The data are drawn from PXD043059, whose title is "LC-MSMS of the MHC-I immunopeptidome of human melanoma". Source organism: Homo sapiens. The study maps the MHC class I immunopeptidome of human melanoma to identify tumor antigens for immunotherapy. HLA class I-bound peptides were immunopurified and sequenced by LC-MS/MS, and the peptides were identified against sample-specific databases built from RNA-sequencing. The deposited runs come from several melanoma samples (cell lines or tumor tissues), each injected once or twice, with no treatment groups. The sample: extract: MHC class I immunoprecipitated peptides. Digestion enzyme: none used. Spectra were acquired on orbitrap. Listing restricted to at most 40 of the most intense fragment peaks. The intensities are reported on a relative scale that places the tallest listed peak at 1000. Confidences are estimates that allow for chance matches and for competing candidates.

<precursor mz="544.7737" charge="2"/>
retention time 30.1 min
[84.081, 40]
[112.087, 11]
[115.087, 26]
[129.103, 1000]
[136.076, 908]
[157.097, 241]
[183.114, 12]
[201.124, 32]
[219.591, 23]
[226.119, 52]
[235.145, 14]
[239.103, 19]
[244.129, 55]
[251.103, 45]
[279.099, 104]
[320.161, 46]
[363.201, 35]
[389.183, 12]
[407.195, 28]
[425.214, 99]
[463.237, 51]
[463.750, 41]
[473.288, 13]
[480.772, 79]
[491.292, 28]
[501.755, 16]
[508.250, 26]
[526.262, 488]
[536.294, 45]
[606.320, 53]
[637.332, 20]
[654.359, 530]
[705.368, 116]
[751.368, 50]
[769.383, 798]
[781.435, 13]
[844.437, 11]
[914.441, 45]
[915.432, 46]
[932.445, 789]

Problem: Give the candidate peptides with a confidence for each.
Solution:
1) GVYDKTSRY, confident

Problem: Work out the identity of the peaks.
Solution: 129.103 -> a2; 136.076 -> imm(Y); 769.383 -> y6; 932.445 -> y7; 654.359 -> y5; 526.262 -> y4; 157.097 -> b2; 279.099 -> internal YD; 425.214 -> y3; 244.129 -> internal DK; 751.368 -> b7; 320.161 -> b3; 914.441 -> y7-H2O; 251.103 -> internal YD-CO; 84.081 -> imm(K-NH3); 407.195 -> internal YDK; 508.250 -> y4-H2O; 637.332 -> y5-NH3; 112.087 -> imm(R-NH3)

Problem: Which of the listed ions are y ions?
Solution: y3, y4, y5, y6 and y7.

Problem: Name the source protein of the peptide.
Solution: BBSome complex member BBS2 (BBS2, Q9BXC9), residues 227 to 235.